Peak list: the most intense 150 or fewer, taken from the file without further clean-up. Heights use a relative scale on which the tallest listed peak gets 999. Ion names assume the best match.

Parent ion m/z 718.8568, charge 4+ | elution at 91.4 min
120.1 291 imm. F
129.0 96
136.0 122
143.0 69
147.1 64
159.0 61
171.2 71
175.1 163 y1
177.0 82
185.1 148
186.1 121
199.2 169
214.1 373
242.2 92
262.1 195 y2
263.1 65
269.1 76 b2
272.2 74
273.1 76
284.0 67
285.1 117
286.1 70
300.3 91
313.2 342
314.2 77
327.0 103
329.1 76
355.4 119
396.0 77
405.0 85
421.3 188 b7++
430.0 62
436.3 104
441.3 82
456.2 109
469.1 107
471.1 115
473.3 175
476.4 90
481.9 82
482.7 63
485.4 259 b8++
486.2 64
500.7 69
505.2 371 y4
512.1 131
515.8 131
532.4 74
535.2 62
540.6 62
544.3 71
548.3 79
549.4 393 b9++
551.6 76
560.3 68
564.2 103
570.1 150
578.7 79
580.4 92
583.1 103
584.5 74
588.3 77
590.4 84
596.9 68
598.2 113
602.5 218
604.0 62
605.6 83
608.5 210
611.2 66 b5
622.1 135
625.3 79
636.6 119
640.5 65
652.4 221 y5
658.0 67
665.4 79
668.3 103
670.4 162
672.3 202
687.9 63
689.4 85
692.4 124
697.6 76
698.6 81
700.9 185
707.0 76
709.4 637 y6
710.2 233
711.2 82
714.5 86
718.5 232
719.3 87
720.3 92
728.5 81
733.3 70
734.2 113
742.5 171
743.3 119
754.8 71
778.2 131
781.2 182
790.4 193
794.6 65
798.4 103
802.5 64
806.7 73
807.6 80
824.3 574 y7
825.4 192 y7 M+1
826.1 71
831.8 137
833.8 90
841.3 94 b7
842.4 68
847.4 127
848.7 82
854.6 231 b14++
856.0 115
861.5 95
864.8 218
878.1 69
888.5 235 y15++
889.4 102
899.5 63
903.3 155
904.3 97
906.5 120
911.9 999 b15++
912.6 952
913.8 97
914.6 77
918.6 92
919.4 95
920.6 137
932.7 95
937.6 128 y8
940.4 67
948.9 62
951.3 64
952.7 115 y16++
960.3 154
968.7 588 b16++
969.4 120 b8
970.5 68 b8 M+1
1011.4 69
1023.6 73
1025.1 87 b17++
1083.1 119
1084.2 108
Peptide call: MHRGETEQQIVRLEDILDGFNESR - secure
Modified residues: none
Molecular formula: C120H194N38O42S
Calculated mass: 2871.3934 Da
Precursor mass error: +1.6 ppm
Explained intensity: 31%
Backbone bonds with an ion: 14 of 23
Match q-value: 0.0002

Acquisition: The study covers Rhizobium sp. Leaf68 and Sphingomonas sp. Leaf257. Cell pellets lysed in urea with sonication, reduced, alkylated, trypsin digested, C18 desalted; analysed by nanoUPLC on Orbitrap Fusion Tribrid, 3% ACN/0.1% FA resolubilization. Digestion protease: trypsin. Acquired on Orbitrap Fusion with HCD. Expect fragment mass errors of up to 0.5 m/z.